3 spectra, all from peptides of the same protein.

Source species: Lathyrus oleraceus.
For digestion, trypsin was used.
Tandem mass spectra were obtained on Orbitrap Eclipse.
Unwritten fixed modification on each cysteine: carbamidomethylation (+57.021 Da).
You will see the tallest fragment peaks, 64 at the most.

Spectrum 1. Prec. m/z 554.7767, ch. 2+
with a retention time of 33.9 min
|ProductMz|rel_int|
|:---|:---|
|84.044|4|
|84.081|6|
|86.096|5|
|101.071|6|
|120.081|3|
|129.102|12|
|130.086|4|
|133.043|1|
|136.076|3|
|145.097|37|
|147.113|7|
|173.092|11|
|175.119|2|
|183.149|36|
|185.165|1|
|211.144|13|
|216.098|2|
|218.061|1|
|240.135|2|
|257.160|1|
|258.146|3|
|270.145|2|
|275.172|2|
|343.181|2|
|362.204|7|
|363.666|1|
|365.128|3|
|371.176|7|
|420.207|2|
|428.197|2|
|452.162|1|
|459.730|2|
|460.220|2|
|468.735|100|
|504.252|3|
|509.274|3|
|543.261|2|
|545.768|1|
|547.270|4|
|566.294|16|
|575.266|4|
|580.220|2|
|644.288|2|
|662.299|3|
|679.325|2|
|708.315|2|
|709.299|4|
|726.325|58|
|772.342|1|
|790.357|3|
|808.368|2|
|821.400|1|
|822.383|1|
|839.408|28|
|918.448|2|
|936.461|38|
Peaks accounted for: 147.113 y1, 275.172 y2, 362.204 y3, 509.274 y4, 566.294 y5, 726.325 y6, 363.666 y6++, 839.408 y7, 420.207 y7++, 936.461 y8, 468.735 y8++, 504.252 y9++, 173.092 b2, 270.145 b3, 543.261 b5, 129.102 y1-H2O, 130.086 y1-NH3, 257.160 y2-H2O, 258.146 y2-NH3, 708.315 y6-H2O, 709.299 y6-NH3, 821.400 y7-H2O, 822.383 y7-NH3, 918.448 y8-H2O, 459.730 y8-H2O++, 460.220 y8-NH3++, 145.097 a2, 545.768 p-H2O++, 183.149 internal PL-CO, 211.144 internal PL, 216.098 internal SQ, 218.061 internal CG, 365.128 internal CGF, 371.176 internal PLC, 428.197 internal PLCG, 452.162 internal CGFS, 575.266 internal PLCGF, 662.299 internal PLCGFS, 84.044 imm Q-NH3, 84.081 imm K-NH3, 86.096 imm L/I, 101.071 imm Q, 120.081 imm F, 133.043 imm C(cam)
Best match: TAPLCGFSQK (confidence 99%)

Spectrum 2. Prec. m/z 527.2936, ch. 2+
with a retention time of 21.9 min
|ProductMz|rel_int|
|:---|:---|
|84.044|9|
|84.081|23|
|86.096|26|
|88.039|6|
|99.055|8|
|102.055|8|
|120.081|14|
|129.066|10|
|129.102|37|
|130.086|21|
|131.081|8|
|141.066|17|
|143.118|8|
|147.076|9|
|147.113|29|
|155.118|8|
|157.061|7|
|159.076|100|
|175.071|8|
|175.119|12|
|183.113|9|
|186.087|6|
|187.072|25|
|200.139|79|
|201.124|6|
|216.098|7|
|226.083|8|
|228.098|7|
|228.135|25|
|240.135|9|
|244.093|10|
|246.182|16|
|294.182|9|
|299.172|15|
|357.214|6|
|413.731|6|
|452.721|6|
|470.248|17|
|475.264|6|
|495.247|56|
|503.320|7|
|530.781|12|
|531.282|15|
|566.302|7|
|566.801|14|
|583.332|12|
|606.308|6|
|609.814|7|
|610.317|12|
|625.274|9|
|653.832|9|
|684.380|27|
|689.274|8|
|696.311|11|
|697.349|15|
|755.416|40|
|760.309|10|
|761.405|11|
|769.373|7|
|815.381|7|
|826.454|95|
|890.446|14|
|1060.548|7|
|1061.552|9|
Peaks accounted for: 175.119 y1, 470.248 y4, 583.332 y5, 684.380 y6, 755.416 y7, 826.454 y8, 413.731 y8++, 228.135 b2, 299.172 b3, 566.302 y5-NH3, 200.139 a2, 357.214 internal IAAT, 86.096 imm L/I
Best match: NIAATISAHR (confidence 99%)
Likely also present: DASSSAGLEEEKEVK, charge 3, m/z 526.92; its peaks: 147.113 y1, 187.072 b2, 246.182 y2, 503.320 y4, 761.405 y6, 890.446 y7, 1060.548 y9

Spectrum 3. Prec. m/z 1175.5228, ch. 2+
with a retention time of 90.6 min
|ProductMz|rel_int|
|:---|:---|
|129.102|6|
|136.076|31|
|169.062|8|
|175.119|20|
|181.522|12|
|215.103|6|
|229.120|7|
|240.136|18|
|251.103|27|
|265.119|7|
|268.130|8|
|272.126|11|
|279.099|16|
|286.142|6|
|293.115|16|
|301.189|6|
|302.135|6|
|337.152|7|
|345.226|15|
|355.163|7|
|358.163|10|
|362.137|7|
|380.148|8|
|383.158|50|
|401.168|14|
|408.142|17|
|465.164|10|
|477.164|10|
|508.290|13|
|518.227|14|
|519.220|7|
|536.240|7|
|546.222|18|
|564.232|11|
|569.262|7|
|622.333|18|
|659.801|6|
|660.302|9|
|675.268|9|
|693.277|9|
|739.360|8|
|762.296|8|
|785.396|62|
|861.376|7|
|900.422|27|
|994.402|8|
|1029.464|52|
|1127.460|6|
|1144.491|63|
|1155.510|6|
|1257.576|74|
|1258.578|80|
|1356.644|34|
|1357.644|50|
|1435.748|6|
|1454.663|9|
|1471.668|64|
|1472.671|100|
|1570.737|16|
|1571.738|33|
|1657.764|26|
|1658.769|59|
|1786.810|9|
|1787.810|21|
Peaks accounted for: 175.119 y1, 345.226 y3, 508.290 y4, 622.333 y5, 785.396 y6, 900.422 y7, 1029.464 y8, 1144.491 y9, 1257.576 y10, 1356.644 y11, 1471.668 y12, 1570.737 y13, 1657.764 y14, 1786.810 y15, 286.142 b3, 401.168 b4, 564.232 b5, 693.277 b6, 994.402 b9, 1127.460 y9-NH3, 169.062 b2-H2O, 268.130 b3-H2O, 383.158 b4-H2O, 546.222 b5-H2O, 675.268 b6-H2O, 762.296 b7-H2O, 536.240 a5, 215.103 internal VD, 229.120 internal LD, 251.103 internal DY-CO, 265.119 internal YE-CO, 272.126 internal GVD, 279.099 internal DY, 293.115 internal YE, 302.135 internal SVD, 358.163 internal LDE, 362.137 internal YES-H2O, 380.148 internal YES, 408.142 internal DYE, 136.076 imm Y, 1258.578 y10 13C, 1357.644 y11 13C, 1472.671 y12 13C
Best match: EGVDYESVDVLDEDYNYGLR (confidence 99%)

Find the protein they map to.
Bifunctional monothiol glutaredoxin-S16 (KIW84_076692, A0A9D4VYI3, Pisum sativum).

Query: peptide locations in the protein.
NIAATISAHR (110-119), TAPLCGFSQK (218-227), EGVDYESVDVLDEDYNYGLR (235-254).

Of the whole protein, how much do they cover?
They cover 13% of the protein, 40 of its 297 residues.